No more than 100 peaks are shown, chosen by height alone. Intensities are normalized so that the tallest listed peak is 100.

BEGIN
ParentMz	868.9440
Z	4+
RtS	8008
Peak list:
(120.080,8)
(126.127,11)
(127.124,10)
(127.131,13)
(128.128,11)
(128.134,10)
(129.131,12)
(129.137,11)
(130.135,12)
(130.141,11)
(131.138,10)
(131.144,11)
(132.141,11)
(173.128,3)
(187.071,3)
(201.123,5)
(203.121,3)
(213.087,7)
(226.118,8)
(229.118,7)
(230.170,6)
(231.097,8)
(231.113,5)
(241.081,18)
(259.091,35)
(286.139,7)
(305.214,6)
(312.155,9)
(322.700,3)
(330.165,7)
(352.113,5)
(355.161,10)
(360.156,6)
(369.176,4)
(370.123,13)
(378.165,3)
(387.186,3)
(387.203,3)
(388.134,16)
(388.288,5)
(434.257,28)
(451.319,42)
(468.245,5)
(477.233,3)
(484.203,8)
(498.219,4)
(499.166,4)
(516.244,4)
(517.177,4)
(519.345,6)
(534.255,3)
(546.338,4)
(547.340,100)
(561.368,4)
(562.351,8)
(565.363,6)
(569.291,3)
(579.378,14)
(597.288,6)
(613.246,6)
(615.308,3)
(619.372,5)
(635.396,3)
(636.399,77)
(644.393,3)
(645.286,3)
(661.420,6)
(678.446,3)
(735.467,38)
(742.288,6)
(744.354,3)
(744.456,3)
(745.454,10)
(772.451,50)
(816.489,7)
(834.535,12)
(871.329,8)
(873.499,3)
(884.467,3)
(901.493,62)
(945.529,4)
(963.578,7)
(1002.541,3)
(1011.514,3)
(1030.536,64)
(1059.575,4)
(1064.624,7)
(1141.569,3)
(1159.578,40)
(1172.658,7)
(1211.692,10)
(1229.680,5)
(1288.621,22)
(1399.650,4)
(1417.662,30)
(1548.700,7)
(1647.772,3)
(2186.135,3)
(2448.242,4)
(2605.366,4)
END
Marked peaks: 120.080 is imm. F, 126.127 is reporter, 127.124 is reporter, 127.131 is reporter, 128.128 is reporter, 128.134 is reporter, 129.131 is reporter, 129.137 is reporter, 130.135 is reporter, 130.141 is reporter, 131.138 is reporter, 131.144 is reporter, 132.141 is reporter, 173.128 is TV-28 internal, 187.071 is EG internal, 201.123 is TV internal, 213.087 is ET-18 internal, 226.118 is PQ internal, 229.118 is VE internal, 231.097 is ET internal, 241.081 is EE-18 internal, 259.091 is EE internal, 286.139 is VEG internal, 305.214 is tag ion, 312.155 is VET-18 internal, 330.165 is VET internal, 355.161 is PQE internal, 360.156 is EMV internal, 370.123 is EEE-18 internal, 378.165 is FTE internal, 387.186 is TVEG internal, 388.134 is EEE internal, 434.257 is b1, 451.319 is y1, 468.245 is LPQE internal, 477.233 is VFTE internal, 484.203 is PQEE internal, 517.177 is EEEE internal, 519.345 is a2, 547.340 is b2, 561.368 is y2-18, 562.351 is y2-17, 579.378 is y2, 613.246 is PQEEE internal, 619.372 is y3-17, 636.399 is y3, 644.393 is b3, 735.467 is y4, 742.288 is PQEEEE internal, 744.456 is a4, 772.451 is b4, 834.535 is y5, 873.499 is a5, 884.467 is b5-17, 901.493 is b5, 963.578 is y6, 1002.541 is a6, 1030.536 is b6, 1064.624 is y7, 1141.569 is b7-18, 1159.578 is b7, 1211.692 is y8, 1288.621 is b8, 1399.650 is b9-18, 1417.662 is b9, 1548.700 is b10, 1647.772 is b11
Proposed sequence: (tmtpro)-ELPQEEEEEMVETVEGVFTEVVGQK(tmtpro) (almost certain, 99%)
Modifications: a TMTpro tag on the N-terminus and a TMTpro tag on K25
Monoisotopic mass: 3471.7464 Da
Precursor error: +0.1 ppm
Share of listed intensity explained: 87%
Cleavages seen: 19 of 24
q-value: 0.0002
From protein: ATP-dependent RNA helicase DDX54 (Ddx54, Q8K4L0)
Residues: 624-648
Precursor neutral mass: 3471.747 Da
Order not fixed by the main ion series: E12-V17

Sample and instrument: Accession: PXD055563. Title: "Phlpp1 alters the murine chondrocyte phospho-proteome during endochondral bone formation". The sample was obtained from Mus musculus. Experimental condition: material: chondrocytes; extract: total protein (unenriched); fraction: 02. Digestion: trypsin. For these measurements the instrument was Orbitrap Fusion Lumos.